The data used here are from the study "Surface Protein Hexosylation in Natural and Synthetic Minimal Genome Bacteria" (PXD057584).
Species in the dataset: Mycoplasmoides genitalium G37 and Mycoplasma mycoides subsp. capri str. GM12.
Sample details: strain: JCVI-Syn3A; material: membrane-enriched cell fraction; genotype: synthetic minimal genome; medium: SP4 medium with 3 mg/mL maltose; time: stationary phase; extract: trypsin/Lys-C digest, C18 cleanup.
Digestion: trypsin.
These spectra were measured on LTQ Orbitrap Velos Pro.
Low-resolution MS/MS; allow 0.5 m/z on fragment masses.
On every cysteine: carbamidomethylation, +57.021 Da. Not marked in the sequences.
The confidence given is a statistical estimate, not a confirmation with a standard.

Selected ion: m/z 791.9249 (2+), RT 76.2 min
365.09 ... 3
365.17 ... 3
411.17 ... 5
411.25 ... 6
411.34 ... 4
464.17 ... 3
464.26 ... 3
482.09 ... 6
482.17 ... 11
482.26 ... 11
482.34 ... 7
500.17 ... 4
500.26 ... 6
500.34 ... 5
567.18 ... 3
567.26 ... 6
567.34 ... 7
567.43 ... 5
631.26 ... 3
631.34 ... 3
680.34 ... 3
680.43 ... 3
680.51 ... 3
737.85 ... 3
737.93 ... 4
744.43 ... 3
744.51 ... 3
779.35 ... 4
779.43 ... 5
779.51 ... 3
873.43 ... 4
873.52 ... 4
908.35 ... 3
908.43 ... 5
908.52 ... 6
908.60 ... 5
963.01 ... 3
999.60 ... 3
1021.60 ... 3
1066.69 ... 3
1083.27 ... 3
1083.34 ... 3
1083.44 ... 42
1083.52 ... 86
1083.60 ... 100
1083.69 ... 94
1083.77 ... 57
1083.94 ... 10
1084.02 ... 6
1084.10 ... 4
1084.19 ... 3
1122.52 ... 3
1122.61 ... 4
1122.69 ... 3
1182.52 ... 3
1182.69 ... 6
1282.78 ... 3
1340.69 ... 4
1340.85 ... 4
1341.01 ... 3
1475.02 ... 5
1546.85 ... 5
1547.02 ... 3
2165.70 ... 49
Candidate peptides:
#1 ELASVPIELDQVNR (prob. 55%)
Observed mass: 1581.835 Da
Annotation:
- y9, 1083.60
- b5-H2O, 482.26
- y10, 1182.69
- b5, 500.26
- y12, 1340.85
- y7, 873.43
- y5, 631.26
- y6, 744.43
- y9-NH3, 1066.69